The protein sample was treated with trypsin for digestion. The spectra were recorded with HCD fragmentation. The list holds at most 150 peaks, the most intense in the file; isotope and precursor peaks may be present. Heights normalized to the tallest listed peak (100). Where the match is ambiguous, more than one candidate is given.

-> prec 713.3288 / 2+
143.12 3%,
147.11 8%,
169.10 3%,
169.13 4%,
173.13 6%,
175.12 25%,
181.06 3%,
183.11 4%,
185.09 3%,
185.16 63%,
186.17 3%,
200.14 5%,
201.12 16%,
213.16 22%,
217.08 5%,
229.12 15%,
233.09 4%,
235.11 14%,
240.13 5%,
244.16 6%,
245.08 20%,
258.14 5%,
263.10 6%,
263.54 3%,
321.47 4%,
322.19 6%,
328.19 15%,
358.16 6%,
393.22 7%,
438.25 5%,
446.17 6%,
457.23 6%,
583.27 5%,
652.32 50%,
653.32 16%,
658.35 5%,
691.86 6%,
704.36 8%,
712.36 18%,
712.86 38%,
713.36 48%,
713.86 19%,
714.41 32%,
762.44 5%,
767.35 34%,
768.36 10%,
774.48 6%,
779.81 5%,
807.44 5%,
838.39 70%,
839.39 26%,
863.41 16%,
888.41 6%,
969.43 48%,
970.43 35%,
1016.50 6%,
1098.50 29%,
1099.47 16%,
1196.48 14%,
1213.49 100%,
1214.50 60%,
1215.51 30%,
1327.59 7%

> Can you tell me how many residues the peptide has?
Its length is 12 residues.

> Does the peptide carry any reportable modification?
No, none to report.

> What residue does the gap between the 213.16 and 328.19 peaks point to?
Difference 115.03, in line with aspartate (D) (residue mass 115.03).

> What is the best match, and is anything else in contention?
1. VLDEMADQMAFR, 0.99

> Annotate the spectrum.
mz,ion
175.12,y1
185.16,a2
186.17,a2 iso1
201.12,int(LD-CO)
213.16,b2
217.08,int(DE-CO)
229.12,int(LD)
245.08,int(DE)
322.19,y2
328.19,b3
358.16,int(LDE)
393.22,y3
446.17,int(MADQ)
457.23,b4
652.32,y5
653.32,y5 iso1
767.35,y6
768.36,y6 iso1
838.39,y7
839.39,y7 iso1
969.43,y8
970.43,y8 iso1
1213.49,y10
1214.50,y10 iso1